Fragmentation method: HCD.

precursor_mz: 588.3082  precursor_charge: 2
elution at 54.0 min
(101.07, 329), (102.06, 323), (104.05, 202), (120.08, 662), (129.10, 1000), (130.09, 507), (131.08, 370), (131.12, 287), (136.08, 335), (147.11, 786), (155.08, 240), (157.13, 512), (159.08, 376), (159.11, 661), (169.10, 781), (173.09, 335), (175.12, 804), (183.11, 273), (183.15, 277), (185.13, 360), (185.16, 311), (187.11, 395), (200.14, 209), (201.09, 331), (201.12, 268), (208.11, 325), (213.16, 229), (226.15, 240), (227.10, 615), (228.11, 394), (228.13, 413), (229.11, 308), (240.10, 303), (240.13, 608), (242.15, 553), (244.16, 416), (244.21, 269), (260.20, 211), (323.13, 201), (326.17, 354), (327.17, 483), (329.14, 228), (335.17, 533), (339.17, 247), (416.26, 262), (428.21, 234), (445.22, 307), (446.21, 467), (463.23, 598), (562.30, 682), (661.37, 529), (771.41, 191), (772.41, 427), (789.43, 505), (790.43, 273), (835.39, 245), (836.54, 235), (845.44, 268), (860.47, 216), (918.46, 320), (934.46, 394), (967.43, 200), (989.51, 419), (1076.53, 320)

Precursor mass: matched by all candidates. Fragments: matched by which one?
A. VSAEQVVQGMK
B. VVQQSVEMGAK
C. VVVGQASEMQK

Answer: A (VSAEQVVQGMK). Number of matched b and y ions: 10 for A, 2 for B and 2 for C.

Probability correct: 99%
Peak identities: 101.07 = immonium Q | 102.06 = immonium E | 104.05 = immonium M | 129.10 = y1-H2O | 130.09 = y1-NH3 | 147.11 = y1 | 159.11 = a2 | 169.10 = b2-H2O | 187.11 = b2 | 240.13 = b3-H2O | 329.14 = internal AEQ | 335.17 = y3 | 428.21 = internal AEQV | 445.22 = y4-H2O | 446.21 = y4-NH3 | 463.23 = y4 | 562.30 = y5 | 661.37 = y6 | 772.41 = y7-NH3 | 789.43 = y7 | 918.46 = y8 | 989.51 = y9 | 1076.53 = y10